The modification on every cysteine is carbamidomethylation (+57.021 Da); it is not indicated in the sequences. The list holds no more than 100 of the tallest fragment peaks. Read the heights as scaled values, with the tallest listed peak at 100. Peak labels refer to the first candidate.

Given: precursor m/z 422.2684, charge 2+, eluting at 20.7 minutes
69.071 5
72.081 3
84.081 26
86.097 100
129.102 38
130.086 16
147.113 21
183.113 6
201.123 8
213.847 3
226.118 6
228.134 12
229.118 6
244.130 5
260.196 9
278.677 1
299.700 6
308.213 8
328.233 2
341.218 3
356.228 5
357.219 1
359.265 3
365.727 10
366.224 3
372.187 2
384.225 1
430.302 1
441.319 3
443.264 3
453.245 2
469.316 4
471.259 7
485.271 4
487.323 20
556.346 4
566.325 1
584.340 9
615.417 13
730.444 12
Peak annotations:
m/z 147.113: y1
m/z 260.196: y2
m/z 359.265: y3
m/z 430.302: y4
m/z 487.323: y5
m/z 615.417: y6
m/z 308.213: y6^2
m/z 730.444: y7
m/z 365.727: y7^2
m/z 229.118: b2
m/z 485.271: b5
m/z 584.340: b6
m/z 129.102: y1-H2O
m/z 130.086: y1-NH3
m/z 299.700: y6-NH3^2
m/z 566.325: b6-H2O
m/z 201.123: a2
m/z 556.346: a6
m/z 228.134: int. GAV
m/z 244.130: int. DK
m/z 341.218: int. GAVL
m/z 356.228: int. KGAV
m/z 372.187: int. DKGA
m/z 72.081: immonium V
m/z 84.081: immonium K-NH3
m/z 86.097: immonium L/I
Hits:
#1 IDKGAVLK (high)
Mass error: -0.4 ppm
Share of listed intensity explained: 88%
Cleavages seen: 7 of 7
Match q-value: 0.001
Order not shown by the fragments: none

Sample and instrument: Sample organism: Dreissena polymorpha. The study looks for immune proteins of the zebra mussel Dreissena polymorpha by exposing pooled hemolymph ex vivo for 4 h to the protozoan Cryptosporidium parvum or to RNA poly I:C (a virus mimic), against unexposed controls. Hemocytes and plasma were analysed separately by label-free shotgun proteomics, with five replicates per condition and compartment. The digesting enzyme was trypsin. Mass spectrometer used: Q Exactive HF.